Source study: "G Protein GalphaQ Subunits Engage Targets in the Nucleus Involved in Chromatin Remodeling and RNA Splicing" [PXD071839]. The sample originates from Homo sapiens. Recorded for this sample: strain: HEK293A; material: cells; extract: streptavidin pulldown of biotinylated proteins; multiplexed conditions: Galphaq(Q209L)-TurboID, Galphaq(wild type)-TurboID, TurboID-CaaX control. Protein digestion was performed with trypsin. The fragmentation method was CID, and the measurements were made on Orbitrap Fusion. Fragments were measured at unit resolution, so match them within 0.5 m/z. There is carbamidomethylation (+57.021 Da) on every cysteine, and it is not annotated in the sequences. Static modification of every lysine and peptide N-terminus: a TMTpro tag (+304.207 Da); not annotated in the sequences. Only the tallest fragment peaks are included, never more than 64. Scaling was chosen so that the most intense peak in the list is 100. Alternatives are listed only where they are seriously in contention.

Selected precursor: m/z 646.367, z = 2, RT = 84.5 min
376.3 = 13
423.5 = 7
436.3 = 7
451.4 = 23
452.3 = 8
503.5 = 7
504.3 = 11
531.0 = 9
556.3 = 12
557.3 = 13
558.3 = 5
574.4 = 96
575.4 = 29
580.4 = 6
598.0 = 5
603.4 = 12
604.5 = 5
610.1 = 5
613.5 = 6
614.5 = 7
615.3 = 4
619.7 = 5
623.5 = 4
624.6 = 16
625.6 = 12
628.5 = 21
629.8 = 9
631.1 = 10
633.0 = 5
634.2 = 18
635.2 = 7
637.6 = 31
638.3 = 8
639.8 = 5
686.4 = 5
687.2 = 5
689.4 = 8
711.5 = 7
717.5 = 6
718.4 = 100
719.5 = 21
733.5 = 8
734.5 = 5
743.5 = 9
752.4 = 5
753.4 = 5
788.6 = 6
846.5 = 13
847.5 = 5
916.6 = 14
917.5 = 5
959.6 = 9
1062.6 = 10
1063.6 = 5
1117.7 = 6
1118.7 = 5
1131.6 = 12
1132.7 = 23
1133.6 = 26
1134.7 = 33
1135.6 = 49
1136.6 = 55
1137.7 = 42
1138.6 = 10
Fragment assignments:
- y5+, 574.4
- y6+, 689.4
- y7+, 788.6
- y8+, 916.6
- b1+, 376.3
- b2+, 504.3
- b3+, 603.4
- b4+, 718.4
- b5+, 846.5
- b6+, 959.6
- b8+, 1117.7
- y5-H2O+, 556.3
- y5-NH3+, 557.3
- prec-H2O++, 637.6
- y5-NH3+ isotope, 558.3
- b3+ isotope, 604.5
- b4+ isotope, 719.5
- b5+ isotope, 847.5
- y8+ isotope, 917.5
- b8+ isotope, 1118.7
What it could be: {"AQVDQLTGR": 0.99}
PTMs: only the fixed ones | Formula: C48[13C]7H95N15[15N]2O18 | Calculated monoisotopic mass: 1290.7217 Da | Intensity explained: 41% | Backbone bonds with an ion: 7 of 8